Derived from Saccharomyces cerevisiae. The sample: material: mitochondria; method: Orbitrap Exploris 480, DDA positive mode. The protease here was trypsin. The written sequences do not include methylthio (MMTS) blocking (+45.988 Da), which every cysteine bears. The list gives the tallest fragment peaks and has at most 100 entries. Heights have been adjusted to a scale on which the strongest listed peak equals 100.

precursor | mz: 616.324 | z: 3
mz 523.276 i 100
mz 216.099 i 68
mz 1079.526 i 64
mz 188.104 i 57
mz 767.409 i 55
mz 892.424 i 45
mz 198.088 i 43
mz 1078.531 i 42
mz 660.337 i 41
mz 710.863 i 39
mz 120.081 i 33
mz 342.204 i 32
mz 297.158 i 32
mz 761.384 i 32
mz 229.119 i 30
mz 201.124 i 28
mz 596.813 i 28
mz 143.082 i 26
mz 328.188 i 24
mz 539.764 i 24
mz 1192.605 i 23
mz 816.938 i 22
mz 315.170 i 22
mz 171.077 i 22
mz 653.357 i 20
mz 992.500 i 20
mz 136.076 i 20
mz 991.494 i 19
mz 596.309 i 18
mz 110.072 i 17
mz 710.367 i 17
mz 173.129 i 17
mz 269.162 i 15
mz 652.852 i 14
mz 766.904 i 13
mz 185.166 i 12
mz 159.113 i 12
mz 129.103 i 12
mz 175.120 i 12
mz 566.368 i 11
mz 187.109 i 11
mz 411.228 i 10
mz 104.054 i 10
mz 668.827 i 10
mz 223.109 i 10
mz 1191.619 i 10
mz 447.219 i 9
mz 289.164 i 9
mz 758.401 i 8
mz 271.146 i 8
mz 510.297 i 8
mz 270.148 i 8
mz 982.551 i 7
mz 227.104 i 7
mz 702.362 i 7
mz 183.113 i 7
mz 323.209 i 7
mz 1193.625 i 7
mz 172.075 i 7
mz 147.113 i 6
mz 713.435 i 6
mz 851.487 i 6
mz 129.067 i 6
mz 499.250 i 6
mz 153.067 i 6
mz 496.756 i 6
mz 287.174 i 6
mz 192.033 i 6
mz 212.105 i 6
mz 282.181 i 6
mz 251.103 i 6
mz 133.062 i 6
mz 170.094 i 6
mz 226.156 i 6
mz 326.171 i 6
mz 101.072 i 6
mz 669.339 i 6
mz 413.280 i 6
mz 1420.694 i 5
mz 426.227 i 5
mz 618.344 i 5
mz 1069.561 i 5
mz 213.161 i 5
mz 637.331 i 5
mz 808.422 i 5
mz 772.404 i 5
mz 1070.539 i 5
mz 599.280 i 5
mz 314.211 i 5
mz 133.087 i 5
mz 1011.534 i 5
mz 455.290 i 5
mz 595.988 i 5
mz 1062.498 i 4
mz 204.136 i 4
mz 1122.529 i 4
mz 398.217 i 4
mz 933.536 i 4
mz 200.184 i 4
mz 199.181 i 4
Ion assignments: 104.054 immonium M, 110.072 immonium H, 159.113 SV-CO internal, 173.129 TV-CO internal, 175.120 y1, 183.113 TV-H2O internal, 185.166 VL-CO internal, 187.109 SV internal, 188.104 a2, 198.088 b2-H2O, 201.124 TV internal, 213.161 VL internal, 216.099 b2, 229.119 LD internal, 287.174 a3, 289.164 y2, 297.158 b3-H2O, 314.211 TVL internal, 315.170 b3, 328.188 VLD internal, 342.204 LDL internal, 411.228 b4-NH3, 413.280 LLSV internal, 426.227 y3, 455.290 LDLL internal, 523.276 y4, 539.764 y9++, 596.309 y10++, 652.852 y11++, 653.357 y11++ isotope, 660.337 y5, 710.367 y12++, 758.401 y13-NH3++, 761.384 y6, 766.904 y13++, 892.424 y7, 991.494 y8, 992.500 y8 isotope, 1069.561 b10-NH3, 1078.531 y9, 1191.619 y10
Shortlist:
#1 NTVLDLLSVMTHPHNR 99%
Monoisotopic mass: 1845.9520 Da | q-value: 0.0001 | Taxon: Saccharomyces cerevisiae | Order not fixed by the main ion series: N1-T2